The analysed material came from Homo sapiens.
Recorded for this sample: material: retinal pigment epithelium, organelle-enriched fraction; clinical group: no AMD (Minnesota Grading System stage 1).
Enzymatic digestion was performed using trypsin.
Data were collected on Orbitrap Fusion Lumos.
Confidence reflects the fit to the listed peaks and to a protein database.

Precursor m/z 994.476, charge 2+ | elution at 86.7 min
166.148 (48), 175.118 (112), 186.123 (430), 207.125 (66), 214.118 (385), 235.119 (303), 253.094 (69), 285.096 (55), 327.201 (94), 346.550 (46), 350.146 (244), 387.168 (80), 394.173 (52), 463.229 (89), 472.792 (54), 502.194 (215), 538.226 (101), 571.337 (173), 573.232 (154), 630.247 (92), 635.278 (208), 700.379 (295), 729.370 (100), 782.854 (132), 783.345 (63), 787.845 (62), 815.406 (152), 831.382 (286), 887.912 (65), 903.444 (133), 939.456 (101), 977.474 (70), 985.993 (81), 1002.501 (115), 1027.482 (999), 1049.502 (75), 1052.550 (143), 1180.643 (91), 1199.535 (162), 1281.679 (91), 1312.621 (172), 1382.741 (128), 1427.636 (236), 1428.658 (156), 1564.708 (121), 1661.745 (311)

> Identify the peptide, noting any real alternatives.
NVIPHDIGDPDDEPWLR
How sure: 99%

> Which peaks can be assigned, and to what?
y1+ = 175.118, y4+ = 571.337, y5+ = 700.379, y6+ = 815.406, y8+ = 1027.482, y10+ = 1199.535, y11+ = 1312.621, y12+ = 1427.636, y13+ = 1564.708, y13++ = 782.854, y14+ = 1661.745, y14++ = 831.382, y15++ = 887.912, b2+ = 214.118, b3+ = 327.201, a2+ = 186.123, int(PH-CO) = 207.125, int(PH) = 235.119, int(HD) = 253.094, int(PHD) = 350.146, int(IPHD) = 463.229, int(PHDIGD) = 635.278

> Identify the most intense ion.
Ion y8+ is the peak at m/z 1027.482: the last 8 residues (PDDEPWLR), charge 1+.

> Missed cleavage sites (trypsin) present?
No missed sites.

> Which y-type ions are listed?
y1, y4, y5, y6, y8, y10, y11, y12, y13, y14 and y15.